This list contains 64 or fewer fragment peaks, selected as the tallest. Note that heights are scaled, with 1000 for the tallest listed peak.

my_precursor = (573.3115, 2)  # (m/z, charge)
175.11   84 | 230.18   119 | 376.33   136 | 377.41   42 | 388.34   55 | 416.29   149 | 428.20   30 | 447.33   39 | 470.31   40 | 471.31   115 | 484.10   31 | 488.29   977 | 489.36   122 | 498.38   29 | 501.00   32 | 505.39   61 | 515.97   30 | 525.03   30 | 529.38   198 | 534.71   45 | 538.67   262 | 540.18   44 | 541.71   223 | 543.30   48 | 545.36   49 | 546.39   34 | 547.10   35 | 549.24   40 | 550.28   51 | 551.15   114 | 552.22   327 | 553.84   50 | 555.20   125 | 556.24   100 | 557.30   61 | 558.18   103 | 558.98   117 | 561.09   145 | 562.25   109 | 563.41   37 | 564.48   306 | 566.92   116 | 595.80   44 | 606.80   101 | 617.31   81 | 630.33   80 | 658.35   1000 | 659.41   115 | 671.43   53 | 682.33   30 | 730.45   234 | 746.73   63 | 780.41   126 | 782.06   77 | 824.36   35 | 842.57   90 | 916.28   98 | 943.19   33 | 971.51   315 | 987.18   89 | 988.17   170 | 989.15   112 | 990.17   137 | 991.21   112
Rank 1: [+229.1629]-WLEPSER
Estimated confidence: 99%
Formula: C49[13C]4H81N12[15N]O15 | Error: +0.4 ppm | Explained intensity: 48% | Backbone bonds with an ion: 5 of 6 | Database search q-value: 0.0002 | Protein match: Rhomboid domain-containing protein 3 (RHBDD3, Q9Y3P4) | Residues: 185-191 | Organism: Homo sapiens | Precursor neutral mass: 1144.608 Da | Order taken from the database: P4-S5
Peak identities: 658.35 b3, 488.29 y4, 971.51 b6, 564.48 parent-H2O++, 730.45 y6, 529.38 b2, 416.29 b1, 489.36 y4 iso1, 659.41 b3 iso1, 842.57 b5, 175.11 y1, 617.31 y5, 630.33 a3, 388.34 a1, 470.31 y4-H2O

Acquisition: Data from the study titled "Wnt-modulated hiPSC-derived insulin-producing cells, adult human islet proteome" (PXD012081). The analysed material came from Homo sapiens. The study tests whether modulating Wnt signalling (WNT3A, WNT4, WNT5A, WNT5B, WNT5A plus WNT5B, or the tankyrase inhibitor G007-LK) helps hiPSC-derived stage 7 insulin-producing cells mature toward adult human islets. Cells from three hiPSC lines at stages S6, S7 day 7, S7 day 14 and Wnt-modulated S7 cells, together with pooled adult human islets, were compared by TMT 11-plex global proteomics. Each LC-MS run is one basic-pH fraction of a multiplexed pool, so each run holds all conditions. Recorded for this sample: run type: fraction series; material: hiPSC-derived pancreatic endocrine cells and adult pancreatic islets (mixed in TMT pool); extract: basic pH reversed-phase peptide fraction. enzyme=trypsin. The peptide ions were fragmented by CID; the mass spectrometer was Orbitrap Fusion. Fragments were measured at unit resolution, so match them within 0.5 m/z.